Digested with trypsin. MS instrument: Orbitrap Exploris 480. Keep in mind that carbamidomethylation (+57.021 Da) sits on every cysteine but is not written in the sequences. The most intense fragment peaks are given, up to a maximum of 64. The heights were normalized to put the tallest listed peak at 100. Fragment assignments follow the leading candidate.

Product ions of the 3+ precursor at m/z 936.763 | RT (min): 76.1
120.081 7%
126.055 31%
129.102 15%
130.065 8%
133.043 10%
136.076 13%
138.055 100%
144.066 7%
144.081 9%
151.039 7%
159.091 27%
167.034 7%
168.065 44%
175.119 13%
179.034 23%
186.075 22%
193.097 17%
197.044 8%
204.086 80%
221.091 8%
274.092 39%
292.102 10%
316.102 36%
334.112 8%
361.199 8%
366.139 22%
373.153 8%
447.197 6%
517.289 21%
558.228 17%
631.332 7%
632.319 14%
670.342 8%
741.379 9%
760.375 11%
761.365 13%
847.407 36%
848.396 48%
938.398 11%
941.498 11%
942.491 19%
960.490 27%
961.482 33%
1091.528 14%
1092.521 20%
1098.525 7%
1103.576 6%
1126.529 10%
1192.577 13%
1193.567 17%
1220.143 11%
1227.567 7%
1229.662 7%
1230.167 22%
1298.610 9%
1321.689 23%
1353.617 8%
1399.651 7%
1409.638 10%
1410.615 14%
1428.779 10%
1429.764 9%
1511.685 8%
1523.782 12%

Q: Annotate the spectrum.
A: 175.119 (y1); 361.199 (y2); 517.289 (y4); 631.332 (y5); 760.375 (y6); 847.407 (y7); 960.490 (y8); 1091.528 (y9); 1192.577 (y10); 1409.638 (y12); 373.153 (b3); 558.228 (b5); 1098.525 (b10); 1227.567 (b11); 1298.610 (b12); 1399.651 (b13); 670.342 (internal-PDKSIE); 133.043 (imm C(cam)); 159.091 (imm W)

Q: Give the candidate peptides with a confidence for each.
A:
1) WGEGQPDKSIEATGCTMLSENGVWR: 0.99